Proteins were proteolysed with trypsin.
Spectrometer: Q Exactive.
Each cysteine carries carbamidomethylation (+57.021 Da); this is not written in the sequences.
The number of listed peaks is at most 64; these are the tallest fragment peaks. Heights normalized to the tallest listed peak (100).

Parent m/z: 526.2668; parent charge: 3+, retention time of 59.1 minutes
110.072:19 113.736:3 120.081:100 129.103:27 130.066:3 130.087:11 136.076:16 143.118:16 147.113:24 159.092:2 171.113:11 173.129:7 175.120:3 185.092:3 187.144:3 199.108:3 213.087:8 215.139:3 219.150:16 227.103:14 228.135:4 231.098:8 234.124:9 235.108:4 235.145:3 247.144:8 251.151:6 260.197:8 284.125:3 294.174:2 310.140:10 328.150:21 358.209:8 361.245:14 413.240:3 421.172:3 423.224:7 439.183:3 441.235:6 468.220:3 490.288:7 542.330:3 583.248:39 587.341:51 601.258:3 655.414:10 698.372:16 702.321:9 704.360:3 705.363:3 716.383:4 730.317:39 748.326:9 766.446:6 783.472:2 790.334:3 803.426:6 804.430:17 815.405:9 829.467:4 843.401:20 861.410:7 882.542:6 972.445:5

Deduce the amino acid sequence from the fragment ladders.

Precursor m/z 526.2668 at 3+ works out to 1575.779 Da neutral mass.

y series, C-terminal end first, starting from the mass of water plus a proton (19.018):
y1 147.113: +128.095 = K
y2 260.197: +113.084 = L/I
y3 361.245: +101.048 = T
y4 490.288: +129.043 = E
y5 587.341: +97.053 = P
y6 716.383: +129.042 = E
y7 829.467: +113.084 = L/I
Intact peptide (MH+) less the final y ion: 747.32 = residues not identified by this step

b fragments, read from the N-terminus, starting with one proton (1.007):
b 601.258: +600.251 = residues not identified by this step
b 748.326: +147.068 = F
b 861.410: +113.084 = L/I

That gives [gap 600.251]FLEPETLK; these steps do not settle the rest. Mass does not tell L from I, so L stands for either.

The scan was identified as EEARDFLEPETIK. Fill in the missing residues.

600.251 Da is EEARD, whose residues add up to 600.250.
The whole peptide comes to 1575.778 Da, against 1575.779 measured.

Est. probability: 0.99
Peaks accounted for:
immonium F: 120.081
y1-H2O: 129.103
y1-NH3: 130.087
y1: 147.113
int. TI-CO: 187.144
int. EP-CO: 199.108
int. TI: 215.139
int. EP: 227.103
a2: 231.098
b4-NH3++: 235.108
y2: 260.197
y5++: 294.174
int. PET-H2O: 310.140
int. PET: 328.150
y3: 361.245
int. PETI: 441.235
b4-H2O: 468.220
y4: 490.288
b5-H2O: 583.248
y5: 587.341
b5: 601.258
y6-H2O: 698.372
y6: 716.383
b6-H2O: 730.317
b6: 748.326
y7: 829.467
b7-H2O: 843.401
b7: 861.410
b8-H2O: 972.445